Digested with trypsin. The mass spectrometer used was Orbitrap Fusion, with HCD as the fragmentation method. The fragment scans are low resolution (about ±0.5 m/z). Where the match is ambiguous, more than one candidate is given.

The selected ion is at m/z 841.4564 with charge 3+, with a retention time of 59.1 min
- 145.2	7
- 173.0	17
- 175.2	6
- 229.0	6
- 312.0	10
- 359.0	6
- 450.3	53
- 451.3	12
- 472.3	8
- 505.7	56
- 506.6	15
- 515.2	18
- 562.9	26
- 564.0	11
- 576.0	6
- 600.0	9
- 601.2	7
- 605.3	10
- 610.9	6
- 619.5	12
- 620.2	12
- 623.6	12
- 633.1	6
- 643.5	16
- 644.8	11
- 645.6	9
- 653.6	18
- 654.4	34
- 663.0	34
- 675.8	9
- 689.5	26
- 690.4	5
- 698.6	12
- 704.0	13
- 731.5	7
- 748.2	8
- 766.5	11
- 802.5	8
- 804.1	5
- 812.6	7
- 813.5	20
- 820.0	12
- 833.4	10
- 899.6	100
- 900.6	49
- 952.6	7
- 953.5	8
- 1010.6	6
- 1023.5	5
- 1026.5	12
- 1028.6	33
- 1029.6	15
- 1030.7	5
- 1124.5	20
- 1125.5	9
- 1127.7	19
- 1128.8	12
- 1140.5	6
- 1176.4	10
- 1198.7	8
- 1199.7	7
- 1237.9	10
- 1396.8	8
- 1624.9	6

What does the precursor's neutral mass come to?
Computed: 2521.347 Da. Method: (m/z − 1.00728) × 3.

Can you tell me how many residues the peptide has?
It has 24 residues.

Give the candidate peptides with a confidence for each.
1. TAADLGRQPVDISAVEPASEIVKR, 99%

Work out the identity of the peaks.
ion	m/z
y8	899.6
y14^3 or b10^2	505.7
y8^2	450.3
y8 isotope	900.6
b13^2	663.0
y9	1028.6
b14-H2O^2	689.5
b11^2	562.9
b8	813.5
b11	1124.5
y10	1127.7
y4 or y9^2	515.2
b2	173.0
y12^2	643.5
y9 isotope	1029.6
y10 isotope	1128.8
y19^2	1026.5
b12^2	619.5
b14^2	698.6
b12	1237.9
b11 isotope	1125.5
y11^2	600.0
y11	1198.7
y7	802.5
b5	472.3
b15^2	748.2
a2	145.2
b16^2	812.6
y11 isotope	1199.7
y6	731.5
b4	359.0
y21^2	1140.5
y9-H2O	1010.6
y1	175.2

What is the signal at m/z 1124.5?
The m/z 1124.5 peak is b11, meaning the first 11 residues (TAADLGRQPVD), charge 1+.

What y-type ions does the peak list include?
y1, y6, y7, y8, y9, y10, y11, y12, y19 and y21.

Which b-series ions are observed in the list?
b2, b4, b5, b8, b11, b12, b13, b14, b15 and b16.